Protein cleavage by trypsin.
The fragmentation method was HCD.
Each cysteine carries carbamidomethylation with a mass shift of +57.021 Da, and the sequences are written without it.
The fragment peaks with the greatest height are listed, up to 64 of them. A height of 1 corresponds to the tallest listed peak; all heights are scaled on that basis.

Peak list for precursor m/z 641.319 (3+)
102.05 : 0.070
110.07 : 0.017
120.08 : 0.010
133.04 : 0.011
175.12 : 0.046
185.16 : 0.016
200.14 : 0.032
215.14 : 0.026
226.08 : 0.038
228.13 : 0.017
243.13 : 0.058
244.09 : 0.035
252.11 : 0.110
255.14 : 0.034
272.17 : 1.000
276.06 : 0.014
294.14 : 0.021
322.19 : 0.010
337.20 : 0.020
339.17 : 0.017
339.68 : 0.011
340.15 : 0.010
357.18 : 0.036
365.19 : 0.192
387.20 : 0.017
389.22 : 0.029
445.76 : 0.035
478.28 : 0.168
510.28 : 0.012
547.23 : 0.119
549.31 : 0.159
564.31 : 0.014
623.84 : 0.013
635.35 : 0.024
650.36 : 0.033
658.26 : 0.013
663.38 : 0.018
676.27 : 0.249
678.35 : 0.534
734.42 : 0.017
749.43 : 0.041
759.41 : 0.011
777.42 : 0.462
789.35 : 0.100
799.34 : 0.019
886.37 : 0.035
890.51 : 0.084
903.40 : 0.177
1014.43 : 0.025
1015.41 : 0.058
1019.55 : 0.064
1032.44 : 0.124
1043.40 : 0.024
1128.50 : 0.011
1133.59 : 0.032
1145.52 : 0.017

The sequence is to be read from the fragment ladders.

At charge 3+, a precursor m/z of 641.319 gives a neutral mass of 1920.935 Da.

Reading the y ions from the C-terminus, with water plus a proton (19.018) as the start:
y1 175.12: +156.10 = R
y2 272.17: +97.05 = P
y3 387.20: +115.03 = D
y4 547.23: +160.03 = C(+57.02)
y5 676.27: +129.04 = E
y6 789.35: +113.08 = L/I
y7 903.40: +114.05 = N
y8 1032.44: +129.04 = E
y9 1145.52: +113.08 = L/I
What remains between the final y ion and the whole peptide (MH+)? 776.42 = unidentified residues

Reading from the N-terminal end, the b series starts at a proton (1.007):
b2 252.11: +251.10 = a gap, perhaps H + N
b3 365.19: +113.08 = L/I
b4 478.28: +113.09 = L/I
b5 549.31: +71.03 = A
b6 678.35: +129.04 = E
b7 777.42: +99.07 = V
b8 890.51: +113.09 = L/I
b9 1019.55: +129.04 = E
b10 1133.59: +114.04 = N

Together the steps give <gap 251.10>LLAEVLENLECDPR, with each open stretch written as its mass. L = Leu or Ile.

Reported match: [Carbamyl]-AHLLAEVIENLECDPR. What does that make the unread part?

251.10: [Carbamyl]-AH, 251.102 by calculation
The whole peptide comes to 1920.936 Da, against 1920.935 measured.

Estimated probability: 99%
Labelled peaks:
ion	m/z
Imm-E	102.05
Imm-H	110.07
Imm-C(cam)	133.04
y1	175.12
int. NL-CO	200.14
int. IE-CO	215.14
int. EN-H2O	226.08
int. NL	228.13
int. IE	243.13
int. EN	244.09
b2	252.11
y2-NH3	255.14
y2	272.17
int. CD	276.06
a3	337.20
int. IEN-H2O	339.17
b6++	339.68
int. IEN	357.18
b3	365.19
y3	387.20
b7++	389.22
b8++	445.76
b4	478.28
b9++	510.28
y4	547.23
b5	549.31
b11++	623.84
a6	650.36
y5-H2O	658.26
y5	676.27
b6	678.35
a7	749.43
b7-H2O	759.41
b7	777.42
y6	789.35
y7-NH3	886.37
b8	890.51
y7	903.40
y8-H2O	1014.43
y8-NH3	1015.41
b9	1019.55
y8	1032.44
y9-NH3	1128.50
b10	1133.59
y9	1145.52